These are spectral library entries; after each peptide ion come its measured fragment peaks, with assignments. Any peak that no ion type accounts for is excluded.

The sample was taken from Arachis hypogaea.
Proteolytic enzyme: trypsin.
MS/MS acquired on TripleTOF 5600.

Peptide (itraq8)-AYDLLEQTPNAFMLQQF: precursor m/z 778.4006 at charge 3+
136.08 = 16 immonium Y
166.09 = 17 y1
276.14 = 31 y2-H2O
277.12 = 32 y2-NH3
283.14 = 58 internal-PNA
376.24 = 39 b1
405.18 = 10 y3-NH3
430.21 = 20 internal-PNAF
511.32 = 10 a2
539.31 = 14 b2
654.34 = 100 b3
767.43 = 69 b4
880.50 = 25 b5
1009.54 = 28 b6
1137.62 = 19 b7
1238.65 = 18 b8
1520.80 = 11 b11
Confidence: 99%